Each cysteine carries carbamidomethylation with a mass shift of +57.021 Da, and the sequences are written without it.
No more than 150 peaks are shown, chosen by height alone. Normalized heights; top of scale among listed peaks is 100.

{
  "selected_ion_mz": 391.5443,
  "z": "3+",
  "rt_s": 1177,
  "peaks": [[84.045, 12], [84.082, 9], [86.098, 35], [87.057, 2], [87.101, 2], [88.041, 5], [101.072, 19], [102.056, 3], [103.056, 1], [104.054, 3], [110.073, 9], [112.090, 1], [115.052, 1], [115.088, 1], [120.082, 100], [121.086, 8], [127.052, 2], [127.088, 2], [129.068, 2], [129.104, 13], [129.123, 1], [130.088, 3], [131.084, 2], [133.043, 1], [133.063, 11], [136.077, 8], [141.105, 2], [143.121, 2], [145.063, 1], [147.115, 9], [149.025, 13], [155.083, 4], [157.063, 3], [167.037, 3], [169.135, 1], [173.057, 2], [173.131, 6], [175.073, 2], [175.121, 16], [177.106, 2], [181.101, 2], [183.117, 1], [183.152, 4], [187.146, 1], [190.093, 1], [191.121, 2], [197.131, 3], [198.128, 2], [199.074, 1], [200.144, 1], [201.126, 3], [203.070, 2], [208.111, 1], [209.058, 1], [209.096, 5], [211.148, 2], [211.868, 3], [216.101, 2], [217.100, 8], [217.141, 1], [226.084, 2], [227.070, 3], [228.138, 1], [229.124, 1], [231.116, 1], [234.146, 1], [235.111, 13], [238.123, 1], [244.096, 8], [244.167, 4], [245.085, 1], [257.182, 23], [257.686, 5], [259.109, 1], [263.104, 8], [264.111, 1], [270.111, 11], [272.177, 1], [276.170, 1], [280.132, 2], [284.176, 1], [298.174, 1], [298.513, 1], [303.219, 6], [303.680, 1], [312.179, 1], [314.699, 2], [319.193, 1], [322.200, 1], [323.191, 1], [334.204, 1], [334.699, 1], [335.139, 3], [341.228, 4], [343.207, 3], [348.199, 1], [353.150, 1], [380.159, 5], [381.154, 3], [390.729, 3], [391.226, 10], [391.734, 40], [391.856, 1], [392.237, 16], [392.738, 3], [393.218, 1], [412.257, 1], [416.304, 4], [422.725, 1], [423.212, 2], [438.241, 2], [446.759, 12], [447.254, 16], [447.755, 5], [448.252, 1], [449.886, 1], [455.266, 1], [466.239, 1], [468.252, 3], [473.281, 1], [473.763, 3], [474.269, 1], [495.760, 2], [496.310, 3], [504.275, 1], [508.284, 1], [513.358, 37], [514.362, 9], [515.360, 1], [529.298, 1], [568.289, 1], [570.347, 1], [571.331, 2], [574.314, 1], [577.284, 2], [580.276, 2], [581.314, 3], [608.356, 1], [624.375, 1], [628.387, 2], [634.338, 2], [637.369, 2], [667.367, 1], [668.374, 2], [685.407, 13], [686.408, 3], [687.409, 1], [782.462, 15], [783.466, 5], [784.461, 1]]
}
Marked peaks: 120.082: immonium F; 513.358: y4+; 86.098: immonium L/I; 257.182: y4++; 101.072: immonium Q; 175.121: y1+; 447.254: y8-NH3++; 782.462: y7+; 685.407: y6+; 235.111: a2+; 84.045: immonium Q-NH3; 446.759: y8-H2O++; 270.111: int PGD; 84.082: immonium K-NH3; 514.362: y4+ 13C; 263.104: b2+; 121.086: immonium F 13C; 244.096: int DQ; 303.219: y2+; 257.686: y4++ 13C; 88.041: immonium D; 447.755: y8-NH3++ 13C; 783.466: y7+ 13C; 416.304: y3+; 183.152: int PL-CO; 155.083: int PG; 686.408: y6+ 13C; 343.207: y6++; 628.387: y5+; 314.699: y5++; 87.101: immonium L/I 13C; 216.101: int DQ-CO; 127.088: int PG-CO; 173.057: int GD; 211.148: int PL; 668.374: y6-NH3+; 334.699: y6-NH3++; 200.144: y3-NH3++; 334.204: y6-H2O++; 448.252: y8-NH3++ 13C2; 504.275: y9-H2O++; 112.090: immonium R-NH3; 145.063: int GD-CO; 687.409: y6+ 13C2
First choice: FDQPGDPLKR
Confidence in the match: confident
Modifications: none
Intensity explained: 58%
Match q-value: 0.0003
Source protein: Small ribosomal subunit protein mS39 (PTCD3, Q96EY7)
Protein positions: 379-388
Organism: Homo sapiens
Precursor neutral mass: 1171.611 Da
Cleavage: one end was not made by the enzyme

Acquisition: The specimen is from Homo sapiens. The sample: strain: HK-2; material: cells. Protein digestion was performed with trypsin. Which instrument and fragmentation? Q Exactive and HCD.